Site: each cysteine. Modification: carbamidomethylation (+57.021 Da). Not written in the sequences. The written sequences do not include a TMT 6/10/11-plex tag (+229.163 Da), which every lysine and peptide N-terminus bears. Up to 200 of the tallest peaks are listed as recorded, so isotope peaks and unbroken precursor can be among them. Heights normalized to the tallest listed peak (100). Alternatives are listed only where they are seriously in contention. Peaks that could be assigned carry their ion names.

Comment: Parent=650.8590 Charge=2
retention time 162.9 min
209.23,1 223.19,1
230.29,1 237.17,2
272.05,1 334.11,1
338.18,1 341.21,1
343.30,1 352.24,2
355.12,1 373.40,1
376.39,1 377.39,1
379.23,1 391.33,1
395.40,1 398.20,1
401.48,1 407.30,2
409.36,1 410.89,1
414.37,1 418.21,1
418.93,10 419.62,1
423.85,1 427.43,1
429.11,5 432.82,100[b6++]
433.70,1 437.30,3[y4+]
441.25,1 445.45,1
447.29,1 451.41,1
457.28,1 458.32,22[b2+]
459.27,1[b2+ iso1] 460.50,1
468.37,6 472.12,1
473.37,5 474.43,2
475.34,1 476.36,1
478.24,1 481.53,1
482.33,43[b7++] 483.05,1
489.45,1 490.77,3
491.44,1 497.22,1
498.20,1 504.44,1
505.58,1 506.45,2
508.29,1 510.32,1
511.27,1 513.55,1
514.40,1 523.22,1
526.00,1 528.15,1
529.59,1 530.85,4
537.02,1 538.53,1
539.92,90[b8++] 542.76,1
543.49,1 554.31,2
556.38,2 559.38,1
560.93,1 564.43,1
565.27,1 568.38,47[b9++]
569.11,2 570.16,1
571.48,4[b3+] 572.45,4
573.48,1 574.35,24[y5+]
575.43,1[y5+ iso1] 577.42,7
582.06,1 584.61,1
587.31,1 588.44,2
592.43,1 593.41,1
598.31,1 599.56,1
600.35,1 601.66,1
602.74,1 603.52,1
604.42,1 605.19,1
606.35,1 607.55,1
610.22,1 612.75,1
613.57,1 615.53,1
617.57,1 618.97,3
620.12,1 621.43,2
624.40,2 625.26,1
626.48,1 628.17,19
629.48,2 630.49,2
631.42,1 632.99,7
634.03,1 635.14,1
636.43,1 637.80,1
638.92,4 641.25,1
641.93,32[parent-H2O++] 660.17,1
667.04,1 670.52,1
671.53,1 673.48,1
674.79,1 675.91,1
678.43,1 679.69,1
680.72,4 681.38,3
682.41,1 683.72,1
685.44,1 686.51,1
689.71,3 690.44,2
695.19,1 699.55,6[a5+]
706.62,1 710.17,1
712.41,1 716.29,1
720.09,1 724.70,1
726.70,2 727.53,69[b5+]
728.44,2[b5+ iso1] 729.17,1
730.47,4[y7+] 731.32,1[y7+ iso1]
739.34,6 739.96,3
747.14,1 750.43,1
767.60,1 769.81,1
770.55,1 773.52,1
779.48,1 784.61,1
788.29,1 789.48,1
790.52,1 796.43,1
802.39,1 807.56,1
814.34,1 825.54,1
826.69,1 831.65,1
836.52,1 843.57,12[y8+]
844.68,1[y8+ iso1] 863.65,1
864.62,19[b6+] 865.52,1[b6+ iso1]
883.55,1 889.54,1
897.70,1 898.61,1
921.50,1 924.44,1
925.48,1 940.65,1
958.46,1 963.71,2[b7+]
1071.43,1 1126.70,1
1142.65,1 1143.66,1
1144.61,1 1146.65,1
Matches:
- IDLGVHVDGF	firm
Molecular formula: C57[13C]4H94N13[15N]O17
Monoisotopic mass: 1299.7026 Da
Bond coverage: 7 of 9
Observed mass: 1299.703 Da
Order not shown by the fragments: I1-D2, G4-V5

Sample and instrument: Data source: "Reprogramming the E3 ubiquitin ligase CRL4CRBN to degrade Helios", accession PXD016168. organism=Homo sapiens. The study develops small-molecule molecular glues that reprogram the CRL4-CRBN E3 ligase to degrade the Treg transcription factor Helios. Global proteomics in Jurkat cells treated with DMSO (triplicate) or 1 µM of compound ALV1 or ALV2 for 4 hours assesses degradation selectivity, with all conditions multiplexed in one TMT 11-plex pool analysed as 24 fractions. Recorded for this sample: run type: fraction series; strain: Jurkat; material: cells; health: T-cell acute lymphoblastic leukemia cell line; time: 4 hours; tmt channels: vehicle (DMSO) x3, ALV1 1 µM, ALV2 1 µM; fraction: 20. The protease used was trypsin. Instrument: Orbitrap Fusion Lumos, CID. Fragment m/z values are accurate only to about 0.5.